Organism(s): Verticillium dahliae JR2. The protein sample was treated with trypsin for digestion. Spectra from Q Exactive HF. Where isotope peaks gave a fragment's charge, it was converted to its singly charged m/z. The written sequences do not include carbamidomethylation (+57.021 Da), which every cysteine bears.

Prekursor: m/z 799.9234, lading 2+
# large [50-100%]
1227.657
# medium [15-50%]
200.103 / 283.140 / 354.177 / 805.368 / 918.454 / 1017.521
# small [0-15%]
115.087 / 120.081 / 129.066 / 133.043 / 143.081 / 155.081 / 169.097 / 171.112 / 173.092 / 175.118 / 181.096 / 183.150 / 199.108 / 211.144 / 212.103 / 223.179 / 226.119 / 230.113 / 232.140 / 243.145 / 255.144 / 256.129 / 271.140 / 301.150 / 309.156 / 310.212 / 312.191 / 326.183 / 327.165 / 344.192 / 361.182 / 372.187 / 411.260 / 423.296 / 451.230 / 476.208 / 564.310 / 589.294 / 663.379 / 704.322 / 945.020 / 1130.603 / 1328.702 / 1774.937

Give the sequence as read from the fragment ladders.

The precursor is at m/z 799.9234, its charge is 2+, and its neutral mass is 1597.832 Da.

Here is the y series, read from the C-terminus and starting from water plus a proton (19.018):
y1 175.118: +156.100 = R
y2 232.140: +57.022 = G
y3 361.182: +129.042 = E
y4 476.208: +115.026 = D
y5 589.294: +113.086 = L/I
y6 704.322: +115.028 = D
y7 805.368: +101.046 = T
y8 918.454: +113.086 = L/I
y9 1017.521: +99.067 = V
y10 1130.603: +113.082 = L/I
y11 1227.657: +97.054 = P
y12 1328.702: +101.045 = T
From the final y ion to the whole peptide (MH+): 270.14 = tentatively N + R, order unknown

b series read N-terminus first; origin at a proton (1.007):
b2 143.081: +142.074 = possibly A + A
b3 200.103: +57.022 = G
b4 271.140: +71.037 = A
b5 372.187: +101.047 = T

These singly charged ions give only part of the sequence: [gap 142.074]GATPLVLTDLDEGR. Mass does not tell L from I, so L stands for either.

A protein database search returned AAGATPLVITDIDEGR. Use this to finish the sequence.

142.074 Da is AA, whose residues add up to 142.074.
The peptide's calculated mass is 1597.831 Da.

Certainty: 99%
Ions assigned: 175.118 is y1; 232.140 is y2; 361.182 is y3; 476.208 is y4; 589.294 is y5; 704.322 is y6; 805.368 is y7; 918.454 is y8; 1017.521 is y9; 1130.603 is y10; 1227.657 is y11; 1328.702 is y12; 143.081 is b2; 200.103 is b3; 271.140 is b4; 372.187 is b5; 354.177 is b5-H2O; 451.230 is b6-H2O; 564.310 is b7-H2O; 663.379 is b8-H2O; 115.087 is a2; 243.145 is a4; 344.192 is a5; 129.066 is internal-AG; 155.081 is internal-AT-H2O; 171.112 is internal-TP-CO; 173.092 is internal-AT; 181.096 is internal-TP-H2O; 183.150 is internal-PL-CO; 199.108 is internal-TP; 211.144 is internal-PL; 212.103 is internal-GAT-H2O; 230.113 is internal-GAT; 301.150 is internal-AGAT; 310.212 is internal-PLV; 312.191 is internal-TPL; 327.165 is internal-GATP; 411.260 is internal-TPLV; 423.296 is internal-PLVI